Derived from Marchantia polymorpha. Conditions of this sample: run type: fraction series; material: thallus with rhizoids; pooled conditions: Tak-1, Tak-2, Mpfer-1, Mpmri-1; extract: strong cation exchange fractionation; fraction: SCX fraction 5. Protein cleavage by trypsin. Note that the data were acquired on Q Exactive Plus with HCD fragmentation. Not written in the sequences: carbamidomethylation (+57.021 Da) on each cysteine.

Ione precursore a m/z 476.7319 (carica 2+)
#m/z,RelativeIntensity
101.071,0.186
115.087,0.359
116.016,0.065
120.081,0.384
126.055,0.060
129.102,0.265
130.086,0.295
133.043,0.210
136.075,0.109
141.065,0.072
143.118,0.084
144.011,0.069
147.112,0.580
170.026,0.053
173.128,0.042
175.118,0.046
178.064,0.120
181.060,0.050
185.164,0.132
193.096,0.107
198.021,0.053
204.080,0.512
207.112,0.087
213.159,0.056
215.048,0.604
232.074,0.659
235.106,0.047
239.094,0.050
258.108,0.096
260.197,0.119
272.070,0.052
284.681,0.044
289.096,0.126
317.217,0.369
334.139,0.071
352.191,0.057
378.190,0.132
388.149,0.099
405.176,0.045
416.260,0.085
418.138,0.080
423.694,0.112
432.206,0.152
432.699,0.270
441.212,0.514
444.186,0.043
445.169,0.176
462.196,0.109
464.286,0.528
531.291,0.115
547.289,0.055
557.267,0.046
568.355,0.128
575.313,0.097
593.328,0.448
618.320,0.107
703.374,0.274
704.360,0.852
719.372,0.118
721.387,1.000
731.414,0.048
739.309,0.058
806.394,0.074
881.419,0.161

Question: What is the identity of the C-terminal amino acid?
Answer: Lysine, symbol K.

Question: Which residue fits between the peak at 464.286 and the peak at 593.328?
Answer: The distance between the peaks is 129.042, which fits the residue mass of glutamate (E), 129.043.

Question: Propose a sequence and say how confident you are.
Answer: ACQEFGIK
Match probability: 99%
Not ruled out: nothing close

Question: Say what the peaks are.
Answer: 101.071 -> imm(Q), 120.081 -> imm(F), 129.102 -> y1-H2O, 130.086 -> y1-NH3, 133.043 -> imm(C(cam)), 147.112 -> y1, 204.080 -> a2, 232.074 -> b2, 258.108 -> QE internal, 260.197 -> y2, 289.096 -> CQ internal, 317.217 -> y3, 334.139 -> EFG internal, 352.191 -> y6-H2O++, 405.176 -> QEF internal, 418.138 -> CQE internal, 432.206 -> y7-H2O++, 432.699 -> y7-NH3++, 441.212 -> y7++, 462.196 -> QEFG internal, 464.286 -> y4, 575.313 -> y5-H2O, 593.328 -> y5, 703.374 -> y6-H2O, 704.360 -> y6-NH3, 721.387 -> y6, 881.419 -> y7

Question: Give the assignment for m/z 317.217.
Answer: The ion observed at m/z 317.217 is y3. It represents the last 3 residues (GIK), charge 1+.

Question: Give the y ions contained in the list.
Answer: y1, y2, y3, y4, y5, y6 and y7.

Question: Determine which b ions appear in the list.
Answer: b2.